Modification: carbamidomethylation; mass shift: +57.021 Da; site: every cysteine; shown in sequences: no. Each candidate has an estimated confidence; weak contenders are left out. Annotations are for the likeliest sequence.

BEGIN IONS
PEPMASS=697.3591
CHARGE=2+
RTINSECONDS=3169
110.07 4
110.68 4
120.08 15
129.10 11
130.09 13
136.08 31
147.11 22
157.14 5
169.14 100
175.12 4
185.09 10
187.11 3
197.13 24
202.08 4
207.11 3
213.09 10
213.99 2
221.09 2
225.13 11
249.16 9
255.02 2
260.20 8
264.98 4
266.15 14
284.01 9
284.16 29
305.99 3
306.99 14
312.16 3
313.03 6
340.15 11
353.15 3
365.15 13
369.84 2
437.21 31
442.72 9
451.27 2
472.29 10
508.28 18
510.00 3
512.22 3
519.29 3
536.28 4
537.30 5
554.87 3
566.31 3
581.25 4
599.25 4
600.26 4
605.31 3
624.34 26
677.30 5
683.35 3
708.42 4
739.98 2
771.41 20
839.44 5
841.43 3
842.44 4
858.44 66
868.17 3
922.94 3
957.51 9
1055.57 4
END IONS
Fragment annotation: y1 (147.11), y2 (260.20), y4 (537.30), y5 (624.34), y6 (771.41), y7 (858.44), y8 (957.51), b2 (225.13), b3 (340.15), b4 (437.21), b5 (536.28), y1-18 (129.10), y1-17 (130.09), y7-17 (841.43), b2-18 (207.11), b6-18 (605.31), a2 (197.13), a3 (312.16), a5 (508.28), internal DP-28 (185.09), internal VS (187.11), internal SN (202.08), internal DP (213.09), internal PVS-18 (266.15), internal PVS (284.16), internal SNY (365.15), internal FSNY (512.22), immonium F (120.08), immonium Y (136.08)
Peptide matches:
* (pyro)-QLDPVSFSNYLK: 0.99
Chemical formula: C65H96N14O20
Error: +8.0 ppm
Backbone bonds with an ion: 9 of 11
From protein: Protein MEMO1 (MEMO1, Q9Y316)
Position in protein: 226-237
Taxon: Homo sapiens
Precursor neutral mass: 1392.704 Da
Stretches of unproven order: Q1-L2, N9-Y10

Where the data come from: Taxon: Homo sapiens. The data were collected using HCD fragmentation.